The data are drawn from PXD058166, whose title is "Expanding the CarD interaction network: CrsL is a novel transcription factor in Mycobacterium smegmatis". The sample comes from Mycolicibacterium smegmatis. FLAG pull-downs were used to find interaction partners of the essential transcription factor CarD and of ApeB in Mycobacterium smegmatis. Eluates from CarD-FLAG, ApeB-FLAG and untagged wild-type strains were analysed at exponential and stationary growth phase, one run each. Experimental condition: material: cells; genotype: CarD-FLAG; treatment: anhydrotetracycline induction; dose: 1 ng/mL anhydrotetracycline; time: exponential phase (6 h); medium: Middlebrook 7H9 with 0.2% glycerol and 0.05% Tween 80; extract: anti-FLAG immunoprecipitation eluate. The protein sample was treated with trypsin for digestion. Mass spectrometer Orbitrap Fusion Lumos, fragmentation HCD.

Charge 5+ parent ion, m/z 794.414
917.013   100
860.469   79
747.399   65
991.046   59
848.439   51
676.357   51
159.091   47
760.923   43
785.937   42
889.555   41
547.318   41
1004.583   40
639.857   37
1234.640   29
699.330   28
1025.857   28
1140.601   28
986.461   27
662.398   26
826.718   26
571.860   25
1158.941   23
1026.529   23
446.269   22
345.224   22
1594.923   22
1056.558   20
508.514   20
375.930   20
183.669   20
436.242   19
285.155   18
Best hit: VRLTELRPPTDLEAQLFENGWKPGDAWTAETTLGR
Confidence: 0.90
PTMs: none; Chemical formula: C177H275N49O55; Theoretical neutral mass: 3967.0228 Da; Explained intensity: 54%; Cleavages seen: 11 of 34; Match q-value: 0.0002; Protein's organism: Mycolicibacterium smegmatis; Precursor neutral mass: 3967.034 Da; Order taken from the database: V1-D11, L12-E13, A14-Q15, F17-G20, W21-W27, L33-R35
Annotated peaks: y3 = 345.224, y4 = 446.269, y5 = 547.318, y6 = 676.357, y7 = 747.399, y8 = 848.439, b11^2 = 639.857, b13^2 = 760.923, b15^2 = 860.469, b16^2 = 917.013, b20^2 = 1140.601, y18-17^2 = 986.461, imm(W) = 159.091